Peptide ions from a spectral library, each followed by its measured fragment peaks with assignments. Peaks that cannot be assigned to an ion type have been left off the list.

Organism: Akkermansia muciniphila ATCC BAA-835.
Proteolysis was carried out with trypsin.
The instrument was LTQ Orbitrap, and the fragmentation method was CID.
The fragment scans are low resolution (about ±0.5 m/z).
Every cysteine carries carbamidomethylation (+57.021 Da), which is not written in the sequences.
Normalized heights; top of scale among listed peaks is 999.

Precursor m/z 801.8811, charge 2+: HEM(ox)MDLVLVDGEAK
404.24; 256 y4
660.10; 423 b5
731.12; 266 y7
733.22; 219 y13 2+
755.16; 219 b6-H2O
773.05; 399 b6
792.87; 999 parent-H2O 2+
830.15; 142 y8
872.37; 295 b7
873.36; 139 b7 isotope
943.36; 270 y9
944.31; 170 y9 isotope
985.47; 246 b8
1058.25; 189 y10
1084.13; 399 b9
1189.53; 311 y11
1199.16; 680 b10
1200.10; 244 b10 isotope
1336.32; 551 y12
1385.54; 458 b12
1465.28; 361 y13
Match probability: 85%
Next best: HEMM(ox)DLVLVDGEAK (15%)

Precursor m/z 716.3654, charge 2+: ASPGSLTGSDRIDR
403.21; 21 y3
495.17; 45 b6-H2O
541.40; 356 y4-H2O
559.34; 143 y4
637.38; 278 y12 2+
707.61; 999 parent-H2O 2+
800.51; 21 y7-H2O
801.27; 47 y7-NH3
818.45; 20 y7
855.37; 75 b10-H2O
873.28; 85 b10
874.15; 33 b10 isotope
901.41; 34 y8-H2O
902.34; 86 y8-NH3
903.45; 37 y8-NH3 isotope
1015.49; 20 y9-NH3
1029.36; 23 b11
1239.52; 49 b13-H2O
1257.57; 457 b13
1258.68; 196 b13 isotope
Match probability: 99%

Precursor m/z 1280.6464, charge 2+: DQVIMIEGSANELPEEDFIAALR
700.25; 47 b6
829.26; 50 b7
886.18; 45 b8
1026.16; 132 b10-H2O
1045.38; 37 y9-H2O
1158.26; 103 b11
1160.33; 858 y10
1161.30; 74 y10 isotope
1255.54; 68 y11-H2O
1273.57; 96 y11
1382.33; 102 b13-H2O
1383.52; 124 b13-NH3
1400.17; 999 b13
1401.31; 67 b13 isotope
1731.57; 110 y16
1860.75; 117 y17
1861.65; 33 y17 isotope
1973.64; 50 y18
Match probability: 90%

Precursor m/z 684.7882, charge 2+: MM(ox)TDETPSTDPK
226.17; 41 y2-H2O
244.17; 134 y2
278.92; 121 b2
359.21; 40 y3
477.13; 30 b4-H2O
547.28; 24 y5
606.04; 63 b5-H2O
619.27; 102 y11 2+
624.09; 102 b5
644.36; 298 y6
675.75; 999 parent-H2O 2+
707.15; 177 b6-H2O
725.03; 116 b6
745.36; 180 y7
746.16; 16 y7 isotope
874.36; 176 y8
989.36; 98 y9
990.52; 22 y9 isotope
1010.11; 46 b9
1072.25; 75 y10-H2O
1090.27; 759 y10
1125.04; 768 b10
Match probability: 95%
Next best: M(ox)MTDETPSTDPK (5%)

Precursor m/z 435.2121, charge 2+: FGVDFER
157.07; 107 y1-H2O
175.07; 228 y1
177.09; 79 a2
204.98; 407 b2
333.10; 76 y5 2+
419.20; 134 b4
420.40; 48 b4 isotope
426.34; 131 parent-H2O 2+
451.20; 206 y3
566.37; 999 y4
665.29; 667 y5
722.31; 387 y6
Match probability: 99%